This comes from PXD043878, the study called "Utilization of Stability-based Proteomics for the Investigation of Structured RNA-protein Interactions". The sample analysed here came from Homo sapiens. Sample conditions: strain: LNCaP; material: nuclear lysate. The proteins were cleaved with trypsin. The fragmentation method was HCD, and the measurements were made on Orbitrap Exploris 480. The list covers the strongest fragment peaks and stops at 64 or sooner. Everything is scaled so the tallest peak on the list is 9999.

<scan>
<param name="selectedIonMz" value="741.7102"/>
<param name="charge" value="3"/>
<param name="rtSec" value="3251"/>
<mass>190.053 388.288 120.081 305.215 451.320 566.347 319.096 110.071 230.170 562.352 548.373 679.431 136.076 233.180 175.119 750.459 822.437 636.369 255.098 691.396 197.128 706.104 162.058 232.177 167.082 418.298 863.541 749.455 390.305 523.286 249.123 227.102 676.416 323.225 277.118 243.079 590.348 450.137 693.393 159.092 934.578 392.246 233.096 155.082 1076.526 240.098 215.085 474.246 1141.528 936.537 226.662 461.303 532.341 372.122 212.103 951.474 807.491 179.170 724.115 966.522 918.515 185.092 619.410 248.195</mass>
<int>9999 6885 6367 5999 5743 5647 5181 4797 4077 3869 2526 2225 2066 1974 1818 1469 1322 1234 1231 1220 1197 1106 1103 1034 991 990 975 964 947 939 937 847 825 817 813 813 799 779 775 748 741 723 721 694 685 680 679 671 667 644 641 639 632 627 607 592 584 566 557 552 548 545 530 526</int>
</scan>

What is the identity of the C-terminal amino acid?
Lysine, written K.

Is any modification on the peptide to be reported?
Modified: yes (acetylation on the N-terminus, oxidation on M1, a TMTpro tag on K5 and a TMTpro tag on K12).

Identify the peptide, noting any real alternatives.
(+42.01)-M(+15.99)EMEK(+304.21)EFEQIDK(+304.21) (very high, 99%)

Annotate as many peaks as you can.
120.081 immonium F; 162.058 a(1); 190.053 b(1); 255.098 b(2)-64; 305.215 whole tag; 319.096 b(2); 450.137 b(3); 451.320 y(1); 566.347 y(2); 679.431 y(3); 691.396 int. EK(+304.21)E; 693.393 int. MEK(+304.21); 807.491 y(4); 822.437 int. EMEK(+304.21); 918.515 y(5)-18; 936.537 y(5); 1076.526 b(6)-64

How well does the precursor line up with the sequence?
Theoretical m/z 741.7105; mass error -0.4 ppm.